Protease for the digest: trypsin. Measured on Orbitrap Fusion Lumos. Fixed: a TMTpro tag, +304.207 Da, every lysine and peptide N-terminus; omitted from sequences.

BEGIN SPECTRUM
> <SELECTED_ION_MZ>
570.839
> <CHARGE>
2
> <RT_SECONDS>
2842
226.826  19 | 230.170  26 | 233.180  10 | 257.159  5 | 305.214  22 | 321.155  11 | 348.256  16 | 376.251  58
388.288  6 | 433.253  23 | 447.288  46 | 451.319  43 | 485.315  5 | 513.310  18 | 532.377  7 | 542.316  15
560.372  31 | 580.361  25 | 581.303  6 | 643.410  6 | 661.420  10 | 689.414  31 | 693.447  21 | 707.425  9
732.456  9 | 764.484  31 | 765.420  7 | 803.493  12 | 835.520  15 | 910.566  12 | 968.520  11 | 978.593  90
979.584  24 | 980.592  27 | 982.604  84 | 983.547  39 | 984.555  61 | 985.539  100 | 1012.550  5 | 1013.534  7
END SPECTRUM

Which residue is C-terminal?
The residue is arginine (R).

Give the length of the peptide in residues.
8 residues long.

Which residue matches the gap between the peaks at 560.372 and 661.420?
For a gap of 101.048, the match is threonine (T), with residue mass 101.048.

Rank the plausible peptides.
{"AAITAAYR": "near certain"}

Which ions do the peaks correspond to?
whole tag	305.214
y2-NH3	321.155
a1	348.256
b1	376.251
b2	447.288
a3	532.377
b3	560.372
y5	581.303
b4-H2O	643.410
b4	661.420
b5	732.456
y7	765.420
b6	803.493

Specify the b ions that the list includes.
b1, b2, b3, b4, b5 and b6.

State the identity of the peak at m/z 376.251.
The ion b1 gives the peak at m/z 376.251; it corresponds to the first residue (A), charge 1+.

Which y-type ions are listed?
y5 and y7.